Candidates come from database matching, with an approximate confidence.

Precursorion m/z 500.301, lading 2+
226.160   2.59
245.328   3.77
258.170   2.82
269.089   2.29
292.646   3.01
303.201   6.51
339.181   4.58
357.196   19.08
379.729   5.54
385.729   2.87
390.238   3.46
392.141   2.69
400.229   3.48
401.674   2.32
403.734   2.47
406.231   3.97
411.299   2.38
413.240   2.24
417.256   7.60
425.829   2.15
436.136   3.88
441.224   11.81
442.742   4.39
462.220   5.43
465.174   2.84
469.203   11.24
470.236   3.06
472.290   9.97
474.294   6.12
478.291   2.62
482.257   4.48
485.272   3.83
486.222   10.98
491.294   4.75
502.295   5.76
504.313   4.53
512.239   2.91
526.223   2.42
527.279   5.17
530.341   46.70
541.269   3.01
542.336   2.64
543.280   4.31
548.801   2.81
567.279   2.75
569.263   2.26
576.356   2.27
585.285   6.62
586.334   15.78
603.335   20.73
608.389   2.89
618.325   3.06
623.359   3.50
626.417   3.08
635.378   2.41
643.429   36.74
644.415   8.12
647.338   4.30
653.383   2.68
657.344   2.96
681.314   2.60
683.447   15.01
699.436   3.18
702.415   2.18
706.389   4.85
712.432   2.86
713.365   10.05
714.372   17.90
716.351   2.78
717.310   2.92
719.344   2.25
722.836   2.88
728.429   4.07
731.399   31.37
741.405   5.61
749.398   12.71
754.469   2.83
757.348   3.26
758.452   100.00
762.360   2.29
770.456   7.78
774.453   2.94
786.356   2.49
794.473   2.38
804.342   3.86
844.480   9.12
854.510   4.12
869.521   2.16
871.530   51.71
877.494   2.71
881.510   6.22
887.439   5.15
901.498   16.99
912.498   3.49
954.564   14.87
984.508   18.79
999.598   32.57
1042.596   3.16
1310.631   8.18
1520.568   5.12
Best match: [Carbamidomethyl]-ALDLINKR, 85%
Matched intensity: 37%; Bond coverage: 6 of 7; Protein match: Histidine-rich glycoprotein (HRG, P04196); Residues: 34-41; Protein's organism: Homo sapiens
Annotated peaks: y6 = 758.452, y7 = 871.530, y4 = 530.341, y5 = 643.429, p = 999.598, y3 = 417.256, y6^2 = 379.729, p-18^2 = 491.294, y7-17 = 854.510, y3-17 = 400.229, b7^2 = 413.240

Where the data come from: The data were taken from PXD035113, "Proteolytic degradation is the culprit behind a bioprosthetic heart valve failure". The specimen is from Homo sapiens. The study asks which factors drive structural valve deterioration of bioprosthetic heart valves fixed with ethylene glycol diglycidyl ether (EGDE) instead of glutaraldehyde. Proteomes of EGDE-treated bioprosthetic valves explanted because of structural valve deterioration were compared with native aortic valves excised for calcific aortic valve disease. The sample was digested using trypsin. Acquisition instrument: maXis.